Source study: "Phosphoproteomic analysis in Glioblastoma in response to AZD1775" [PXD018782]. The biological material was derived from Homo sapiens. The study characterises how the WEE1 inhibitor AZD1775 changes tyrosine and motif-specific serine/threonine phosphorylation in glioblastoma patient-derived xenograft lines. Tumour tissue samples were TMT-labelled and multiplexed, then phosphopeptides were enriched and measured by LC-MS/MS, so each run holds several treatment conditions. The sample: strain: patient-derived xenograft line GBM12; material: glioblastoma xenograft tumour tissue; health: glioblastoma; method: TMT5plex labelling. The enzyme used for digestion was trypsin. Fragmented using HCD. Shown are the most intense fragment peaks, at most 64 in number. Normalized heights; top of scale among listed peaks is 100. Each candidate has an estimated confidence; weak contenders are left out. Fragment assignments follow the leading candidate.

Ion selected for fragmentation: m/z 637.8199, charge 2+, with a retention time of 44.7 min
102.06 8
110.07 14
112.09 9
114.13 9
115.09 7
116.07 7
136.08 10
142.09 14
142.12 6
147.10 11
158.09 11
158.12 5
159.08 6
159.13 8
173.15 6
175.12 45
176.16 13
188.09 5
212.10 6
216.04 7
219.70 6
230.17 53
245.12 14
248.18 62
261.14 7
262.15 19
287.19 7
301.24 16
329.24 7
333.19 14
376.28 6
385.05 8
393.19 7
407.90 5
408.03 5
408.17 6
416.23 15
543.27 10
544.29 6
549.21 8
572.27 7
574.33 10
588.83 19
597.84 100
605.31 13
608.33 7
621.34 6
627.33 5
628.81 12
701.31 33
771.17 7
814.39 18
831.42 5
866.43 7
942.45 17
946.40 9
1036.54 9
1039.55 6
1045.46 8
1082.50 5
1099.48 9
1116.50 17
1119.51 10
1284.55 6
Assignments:
175.12,y1
262.15,y2
333.19,y3
574.33,y5
946.40,y7
329.24,b1
572.27,b2
701.31,b3
814.39,b4
942.45,b5
158.09,y1-NH3
245.12,y2-NH3
1082.50,b7-H2O
301.24,a1
588.83,prec-H3PO4 2+
628.81,prec-H2O 2+
102.06,imm E
112.09,imm R-NH3
136.08,imm Y
216.04,imm Y(ph)
230.17,intact tag
Ranked matches:
#1 [TMT6plex]-VY[Phospho]ELQASR - 99%
PTMs: a TMT 6/10/11-plex tag on the N-terminus and phosphorylation on Y2; Formula: C50[13C]4H89N13[15N]O19P; Calculated monoisotopic mass: 1273.6271 Da; Share of listed intensity explained: 41%; Bonds covered: 7 of 7; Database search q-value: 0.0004; From protein: Eukaryotic translation initiation factor 3 subunit L (EIF3L, Q9Y262); Protein positions: 71-78; Taxon: Homo sapiens; Order not fixed by the main ion series: none